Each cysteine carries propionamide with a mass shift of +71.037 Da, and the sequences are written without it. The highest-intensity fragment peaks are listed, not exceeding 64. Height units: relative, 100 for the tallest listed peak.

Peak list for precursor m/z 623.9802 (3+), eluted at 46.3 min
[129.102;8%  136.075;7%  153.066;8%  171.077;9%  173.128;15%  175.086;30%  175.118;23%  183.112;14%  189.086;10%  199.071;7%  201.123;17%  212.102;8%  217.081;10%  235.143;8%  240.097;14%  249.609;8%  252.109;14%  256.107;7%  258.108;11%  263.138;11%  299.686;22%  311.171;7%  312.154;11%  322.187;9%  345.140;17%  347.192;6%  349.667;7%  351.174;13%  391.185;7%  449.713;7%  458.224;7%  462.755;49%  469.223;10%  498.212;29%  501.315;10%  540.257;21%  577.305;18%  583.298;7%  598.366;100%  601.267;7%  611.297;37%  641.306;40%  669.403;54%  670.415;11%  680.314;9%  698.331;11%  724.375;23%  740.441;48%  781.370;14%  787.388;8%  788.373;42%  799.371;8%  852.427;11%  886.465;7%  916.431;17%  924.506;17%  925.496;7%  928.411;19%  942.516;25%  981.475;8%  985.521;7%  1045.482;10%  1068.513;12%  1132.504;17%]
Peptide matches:
1. HNVM[Oxidation]ISTEW[Oxidation]AAPNVLR (confidence 90%)
Elemental formula: C81H128N24O25S | Backbone bonds with an ion: 12 of 15 | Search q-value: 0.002 | Observed mass: 1868.919 Da | Residues the ladder does not order: H1-N2, N13-L15
Interpreted peaks:
[129.102;8% [unknown]  136.075;7% [unknown]  153.066;8% [unknown]  171.077;9% [ST-H2O internal]  173.128;15% [IS-CO internal]  175.086;30% [unknown]  175.118;23% [y1]  183.112;14% [IS-H2O internal]  189.086;10% [ST internal]  199.071;7% [unknown]  201.123;17% [IS internal]  212.102;8% [PN internal]  217.081;10% [unknown]  235.143;8% [unknown]  240.097;14% [unknown]  249.609;8% [b4 2+]  252.109;14% [b2]  256.107;7% [unknown]  258.108;11% [unknown]  263.138;11% [unknown]  299.686;22% [y5 2+]  311.171;7% [PNV internal]  312.154;11% [unknown]  322.187;9% [unknown]  345.140;17% [unknown]  347.192;6% [unknown]  349.667;7% [b6 2+]  351.174;13% [b3]  391.185;7% [b7-H2O 2+]  449.713;7% [unknown]  458.224;7% [unknown]  462.755;49% [unknown]  469.223;10% [unknown]  498.212;29% [b4]  501.315;10% [y4]  540.257;21% [unknown]  577.305;18% [unknown]  583.298;7% [a5]  598.366;100% [y5]  601.267;7% [b10 2+]  611.297;37% [b5]  641.306;40% [unknown]  669.403;54% [y6]  670.415;11% [unknown]  680.314;9% [b6-H2O]  698.331;11% [b6]  724.375;23% [unknown]  740.441;48% [y7]  781.370;14% [b7-H2O]  787.388;8% [unknown]  788.373;42% [unknown]  799.371;8% [b7]  852.427;11% [unknown]  886.465;7% [unknown]  916.431;17% [unknown]  924.506;17% [unknown]  925.496;7% [y8-NH3]  928.411;19% [b8]  942.516;25% [y8]  981.475;8% [unknown]  985.521;7% [unknown]  1045.482;10% [unknown]  1068.513;12% [unknown]  1132.504;17% [unknown]]

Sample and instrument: The sample under study is from Bos taurus. The sample: strain: German Holstein; material: kidney cortex and medulla; medium: total mixed ration, 15% crude protein. Protein cleavage by trypsin. Instrument for these spectra: Q Exactive HF.